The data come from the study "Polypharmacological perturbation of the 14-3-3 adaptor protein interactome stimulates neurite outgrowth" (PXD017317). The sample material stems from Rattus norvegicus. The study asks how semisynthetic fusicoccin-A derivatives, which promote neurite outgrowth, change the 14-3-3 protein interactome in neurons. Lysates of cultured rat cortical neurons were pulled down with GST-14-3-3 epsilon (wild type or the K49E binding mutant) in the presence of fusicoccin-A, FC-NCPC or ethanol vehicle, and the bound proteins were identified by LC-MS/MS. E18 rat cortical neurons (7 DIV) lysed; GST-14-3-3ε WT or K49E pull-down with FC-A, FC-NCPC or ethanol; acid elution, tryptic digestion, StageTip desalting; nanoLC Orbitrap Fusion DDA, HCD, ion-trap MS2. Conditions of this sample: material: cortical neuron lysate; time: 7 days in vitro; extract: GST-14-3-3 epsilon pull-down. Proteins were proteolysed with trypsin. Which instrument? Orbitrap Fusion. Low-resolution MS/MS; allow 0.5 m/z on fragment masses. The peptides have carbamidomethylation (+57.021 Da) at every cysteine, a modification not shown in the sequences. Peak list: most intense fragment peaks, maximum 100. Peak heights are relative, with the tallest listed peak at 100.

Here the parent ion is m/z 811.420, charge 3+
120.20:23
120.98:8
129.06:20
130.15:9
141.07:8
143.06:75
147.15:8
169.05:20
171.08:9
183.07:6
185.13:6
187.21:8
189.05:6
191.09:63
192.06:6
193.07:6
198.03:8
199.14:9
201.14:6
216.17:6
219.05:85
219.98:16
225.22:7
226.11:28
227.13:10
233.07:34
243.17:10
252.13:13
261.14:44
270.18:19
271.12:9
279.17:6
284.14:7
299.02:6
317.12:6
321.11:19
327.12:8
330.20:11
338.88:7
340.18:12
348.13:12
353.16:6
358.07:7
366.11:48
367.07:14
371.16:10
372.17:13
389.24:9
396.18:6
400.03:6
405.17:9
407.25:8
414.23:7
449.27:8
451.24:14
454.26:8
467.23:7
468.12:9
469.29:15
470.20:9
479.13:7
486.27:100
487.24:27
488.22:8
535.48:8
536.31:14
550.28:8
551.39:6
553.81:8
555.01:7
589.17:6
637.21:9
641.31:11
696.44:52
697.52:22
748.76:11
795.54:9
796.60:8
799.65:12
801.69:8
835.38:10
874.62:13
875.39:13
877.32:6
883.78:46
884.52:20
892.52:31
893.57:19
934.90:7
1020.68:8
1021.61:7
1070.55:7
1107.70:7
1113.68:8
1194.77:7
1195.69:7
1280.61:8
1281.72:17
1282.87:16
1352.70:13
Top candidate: SMFLSTPATGSASSSKPVPLPQNK - secure, 99%
Mods: none
Chemical formula: C106H174N28O35S
Intensity explained: 53%
Bond coverage: 17 of 23
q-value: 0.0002
Protein match: non-specific serine/threonine protein kinase (Pak6, A0ABK0LCF1)
Protein's organism: Rattus norvegicus
Neutral mass: 2431.238 Da
Residues the ladder does not order: S1-M2, S5-T6, P7-A8, G10-S11, P19-L20
Ions assigned: 120.20 -> immonium F | 129.06 -> y1-H2O | 147.15 -> y1 | 191.09 -> a2 | 201.14 -> b2-H2O | 219.05 -> b2 | 243.17 -> y2-H2O | 261.14 -> y2 | 348.13 -> b3-H2O | 366.11 -> b3 | 367.07 -> b3 iso1 | 371.16 -> y3-H2O | 372.17 -> y3-NH3 | 389.24 -> y3 | 451.24 -> a4 | 479.13 -> b4 | 486.27 -> y4 | 487.24 -> y4 iso1 | 641.31 -> y12 2+ | 696.44 -> y6 | 697.52 -> y6 iso1 | 748.76 -> y15 2+ | 795.54 -> y7 | 799.65 -> y16 2+ | 835.38 -> b8 | 883.78 -> y18 2+ | 892.52 -> y8 | 893.57 -> y8 iso1 | 1020.68 -> y9 | 1194.77 -> y11 | 1281.72 -> y12 | 1282.87 -> y12 iso1 | 1352.70 -> y13